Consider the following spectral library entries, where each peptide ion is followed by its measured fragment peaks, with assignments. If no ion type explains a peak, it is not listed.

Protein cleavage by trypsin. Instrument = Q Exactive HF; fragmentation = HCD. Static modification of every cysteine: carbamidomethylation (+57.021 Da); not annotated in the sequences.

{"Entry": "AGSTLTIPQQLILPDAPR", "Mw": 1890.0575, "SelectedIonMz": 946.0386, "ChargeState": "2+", "Mz": [101.071,158.092,175.118,198.087,216.097,272.171,299.134,343.207,354.177,412.217,467.259,513.266,555.287,580.341,626.351,668.372,781.454,894.541,1247.707,1360.798,1461.827], "int": [9,5,24,5,8,8,8,28,7,6,6,14,22,6,7,10,5,5,100,7,7], "label": ["a2","y1-17","y1","b3-18","b3","y2","b4-18","y3","internal PQQ","b5-18","internal IPQQ","b6-18","y5","internal PQQLI","b7-18","y6","y7","y8","y11","y12","y13"]}
Confidence: 99%

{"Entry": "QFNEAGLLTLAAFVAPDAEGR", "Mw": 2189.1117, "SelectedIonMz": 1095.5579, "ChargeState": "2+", "Mz": [101.071,120.081,158.092,175.119,232.140,242.149,432.218,529.229,644.297,715.335,814.413,961.467,1032.502,1103.535,1158.592,1216.618,1317.658,1430.752], "int": [88,100,27,83,38,31,36,29,28,41,21,18,43,55,20,24,41,21], "label": ["a1","immonium F","y1-17","y1","y2","internal AGL","y4","y5-18","y6","y7","y8","y9","y10","y11","b11","y12","y13","y14"]}
Confidence: 99%

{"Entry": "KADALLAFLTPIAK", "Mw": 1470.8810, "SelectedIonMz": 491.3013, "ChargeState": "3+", "Mz": [120.081,129.102,130.086,147.112,157.133,171.112,172.144,183.148,185.128,187.071,187.143,191.117,199.107,200.139,201.122,211.143,214.647,215.137,218.149,219.112,233.164,258.107,261.159,282.180,294.181,297.155,300.154,312.190,315.164,331.232,332.194,371.192,383.228,386.202,413.239,428.286,471.291,481.275,499.286,511.321,529.332,584.377,594.361,612.370,624.407,642.416,655.413,683.406,771.479,789.483,830.475,860.522], "int": [100,16,5,9,3,4,2,15,3,2,4,8,3,6,3,9,4,4,23,5,12,4,5,10,5,3,6,5,5,4,2,5,5,5,3,41,7,3,25,4,21,5,2,17,4,16,3,17,2,10,7,5], "label": ["immonium F","y1-18","y1-17","y1","internal AL-28","internal TP-28","a2","internal PI-28","internal AL","internal AD","internal LT-28","internal AF-28","internal TP","b2","y2-17","internal PI","y4(2+)","internal LT","y2","internal AF","internal FL-28","internal ADA","internal FL","internal PIA","internal LTP-18","b3-18","internal DAL","internal LTP","b3","y3","internal LAF","internal ADAL","internal TPIA","b4","internal DALL","y4","a5","b5-18","b5","y5-18","y5","a6","b6-18","b6","y6-18","y6","a7","b7","y7-18","y7","b8","y8"]}
Confidence: 99%

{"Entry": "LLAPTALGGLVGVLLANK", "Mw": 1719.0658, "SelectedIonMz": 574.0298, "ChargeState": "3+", "Mz": [129.102,130.086,143.118,147.113,157.097,171.113,181.097,185.128,185.165,199.108,199.180,213.160,227.175,228.134,244.129,252.134,256.165,261.155,270.145,270.181,298.212,299.171,315.166,332.192,341.181,341.219,383.228,383.267,412.253,445.276,539.357,549.339,558.361,567.349,657.429,680.432,714.450,776.466,794.477,813.518,907.562,1040.645], "int": [49,7,7,16,15,12,12,7,12,10,83,8,83,15,14,20,10,49,27,37,19,8,5,56,7,13,14,11,11,47,6,6,46,24,16,7,100,10,37,32,13,13], "label": ["y1-18","y1-17","internal LG-28","y1","internal VG","internal LG","internal PT-18","internal LA","internal LV-28","internal PT","a2","internal LV","b2","internal LGG","y2-17","internal APT-18","internal VGV","y2","internal APT","internal GLV","b3","internal LAN","y3-17","y3","internal APTA","internal LGGL","internal LAPT","internal GVLL","internal LLAN","y4","a6","b6-18","y5","b6","y6","b7","y7","b9-18","b9","y8","b10","y11"]}
Confidence: 99%